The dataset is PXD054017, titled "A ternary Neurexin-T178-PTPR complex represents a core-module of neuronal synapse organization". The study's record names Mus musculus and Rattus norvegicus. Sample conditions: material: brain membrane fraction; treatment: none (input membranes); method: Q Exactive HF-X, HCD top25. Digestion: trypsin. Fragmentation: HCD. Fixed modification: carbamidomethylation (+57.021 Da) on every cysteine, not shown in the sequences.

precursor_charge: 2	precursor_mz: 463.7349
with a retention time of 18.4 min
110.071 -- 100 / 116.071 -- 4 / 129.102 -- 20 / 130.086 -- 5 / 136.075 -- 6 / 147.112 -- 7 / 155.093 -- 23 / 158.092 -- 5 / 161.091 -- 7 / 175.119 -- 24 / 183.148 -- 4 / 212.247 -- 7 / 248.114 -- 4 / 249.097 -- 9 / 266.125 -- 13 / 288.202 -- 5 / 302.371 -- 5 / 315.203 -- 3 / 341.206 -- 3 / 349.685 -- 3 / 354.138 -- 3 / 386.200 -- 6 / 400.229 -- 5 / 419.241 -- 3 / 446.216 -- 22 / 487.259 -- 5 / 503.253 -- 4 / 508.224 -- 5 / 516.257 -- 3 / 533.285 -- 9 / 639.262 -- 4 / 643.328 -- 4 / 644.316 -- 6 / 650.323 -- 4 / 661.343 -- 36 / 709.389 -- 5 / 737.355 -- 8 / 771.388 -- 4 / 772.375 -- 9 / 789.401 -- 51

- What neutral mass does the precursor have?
  Multiplying (m/z − 1.00728) by 2 gives a neutral mass of 925.455 Da.

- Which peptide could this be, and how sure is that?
  HQQNMLR (almost certain, 99%)

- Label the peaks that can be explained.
  H immonium 110.071; y6 789.401; y5 661.343; y1 175.119; b2 266.125; y4 533.285; b2-NH3 249.097; y6-NH3 772.375; y5-NH3 644.316; b4 508.224; y1-NH3 158.092; y2 288.202; b2-H2O 248.114; b5 639.262; y4-NH3 516.257; y3 419.241

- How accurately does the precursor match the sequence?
  Since the calculated m/z is 463.7349, the error works out to 0.0 ppm.